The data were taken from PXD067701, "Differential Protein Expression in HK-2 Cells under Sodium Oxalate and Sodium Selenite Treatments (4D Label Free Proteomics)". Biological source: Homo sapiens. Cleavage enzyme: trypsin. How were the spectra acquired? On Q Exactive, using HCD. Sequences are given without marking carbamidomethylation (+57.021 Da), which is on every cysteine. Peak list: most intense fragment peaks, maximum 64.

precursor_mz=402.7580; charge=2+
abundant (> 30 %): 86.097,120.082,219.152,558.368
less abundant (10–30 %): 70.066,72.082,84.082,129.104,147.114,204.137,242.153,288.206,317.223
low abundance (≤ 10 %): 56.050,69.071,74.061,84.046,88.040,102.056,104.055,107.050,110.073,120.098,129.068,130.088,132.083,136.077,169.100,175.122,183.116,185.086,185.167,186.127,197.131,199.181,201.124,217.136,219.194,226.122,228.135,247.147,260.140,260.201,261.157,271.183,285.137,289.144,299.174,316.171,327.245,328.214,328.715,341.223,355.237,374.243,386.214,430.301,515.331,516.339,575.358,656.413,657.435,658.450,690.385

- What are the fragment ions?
  147.114 → y1
204.137 → y2
317.223 → y3
558.368 → y6
657.435 → y7
247.147 → b2
129.104 → y1-H2O
130.088 → y1-NH3
186.127 → y2-H2O
219.152 → a2
129.068 → internal GA
228.135 → internal VGA
242.153 → internal GAI
341.223 → internal VGAI
355.237 → internal GAII
72.082 → imm(V)
84.082 → imm(K-NH3)
86.097 → imm(L/I)
120.082 → imm(F)

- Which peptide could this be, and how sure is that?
  FVGAIIGK
Match confidence: very high

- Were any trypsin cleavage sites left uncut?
  None.